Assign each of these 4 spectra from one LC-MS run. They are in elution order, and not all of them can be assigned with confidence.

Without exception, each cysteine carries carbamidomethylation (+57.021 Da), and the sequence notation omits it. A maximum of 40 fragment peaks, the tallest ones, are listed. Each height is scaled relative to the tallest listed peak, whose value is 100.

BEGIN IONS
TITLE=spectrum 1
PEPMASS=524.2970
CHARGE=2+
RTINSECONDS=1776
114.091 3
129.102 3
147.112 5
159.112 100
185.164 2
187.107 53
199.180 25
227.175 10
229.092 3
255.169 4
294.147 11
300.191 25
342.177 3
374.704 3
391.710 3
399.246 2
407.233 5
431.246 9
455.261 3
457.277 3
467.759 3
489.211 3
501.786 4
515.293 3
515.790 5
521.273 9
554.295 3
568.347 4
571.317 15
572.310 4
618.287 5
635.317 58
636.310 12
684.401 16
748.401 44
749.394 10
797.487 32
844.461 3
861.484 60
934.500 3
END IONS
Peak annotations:
- y1, 147.112
- y2, 294.147
- y3, 407.233
- y4, 521.273
- y5, 635.317
- y6, 748.401
- y6++, 374.704
- y7, 861.484
- y7++, 431.246
- b2, 187.107
- b3, 300.191
- y1-H2O, 129.102
- y4-CH4SO, 457.277
- y5-CH4SO, 571.317
- y5-NH3, 618.287
- y6-CH4SO, 684.401
- y7-CH4SO, 797.487
- y7-NH3, 844.461
- y7-CH4SO++, 399.246
- a2, 159.112
- precursor-H2O++, 515.293
- int LI-CO, 199.180
- int LI, 227.175
- int NN, 229.092
- int INN, 342.177
- int LINN, 455.261
- int NNLM[+15.9949], 489.211
- y5-CH4SO isotope, 572.310
- y5 isotope, 636.310
- y6 isotope, 749.394
Shortlist:
#1 SVLINNLM[+15.9949]K - almost certain
Calculated mass: 1046.5794 Da
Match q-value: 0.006

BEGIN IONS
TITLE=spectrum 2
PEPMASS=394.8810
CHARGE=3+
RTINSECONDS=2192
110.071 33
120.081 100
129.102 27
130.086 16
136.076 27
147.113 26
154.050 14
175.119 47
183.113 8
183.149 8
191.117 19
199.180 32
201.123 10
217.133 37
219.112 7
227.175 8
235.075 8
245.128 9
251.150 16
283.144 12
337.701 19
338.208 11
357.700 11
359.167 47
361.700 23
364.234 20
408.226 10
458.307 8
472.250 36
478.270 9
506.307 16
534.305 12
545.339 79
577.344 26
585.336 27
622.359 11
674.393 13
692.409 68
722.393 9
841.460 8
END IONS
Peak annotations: -
Shortlist: unknown

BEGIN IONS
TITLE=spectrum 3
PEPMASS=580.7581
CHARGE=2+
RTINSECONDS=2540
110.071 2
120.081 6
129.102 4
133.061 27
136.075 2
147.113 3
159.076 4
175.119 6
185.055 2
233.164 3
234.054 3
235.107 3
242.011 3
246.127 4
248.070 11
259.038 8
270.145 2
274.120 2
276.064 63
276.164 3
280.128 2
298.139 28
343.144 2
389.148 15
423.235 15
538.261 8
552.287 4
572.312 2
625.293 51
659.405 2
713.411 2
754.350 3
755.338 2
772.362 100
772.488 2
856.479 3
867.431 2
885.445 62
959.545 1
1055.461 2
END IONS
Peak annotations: -
Shortlist: none found

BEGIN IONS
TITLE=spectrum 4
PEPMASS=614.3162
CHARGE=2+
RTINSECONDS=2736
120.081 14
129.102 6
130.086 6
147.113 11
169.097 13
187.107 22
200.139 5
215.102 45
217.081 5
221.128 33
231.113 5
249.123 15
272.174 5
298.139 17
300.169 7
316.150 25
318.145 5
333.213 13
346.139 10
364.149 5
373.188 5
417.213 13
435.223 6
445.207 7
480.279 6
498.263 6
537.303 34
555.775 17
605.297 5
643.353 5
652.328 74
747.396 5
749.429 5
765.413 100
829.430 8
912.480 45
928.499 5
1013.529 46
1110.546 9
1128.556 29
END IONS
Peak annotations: -
Shortlist: no confident match

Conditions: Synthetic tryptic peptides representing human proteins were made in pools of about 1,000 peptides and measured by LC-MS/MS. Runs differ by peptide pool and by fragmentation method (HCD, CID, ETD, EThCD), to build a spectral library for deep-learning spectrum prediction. The sample: run type: standard; material: synthetic tryptic peptide pool. Fragmentation: HCD; instrument: Orbitrap Fusion ETD. No biological sample was used; the peptides were synthesised.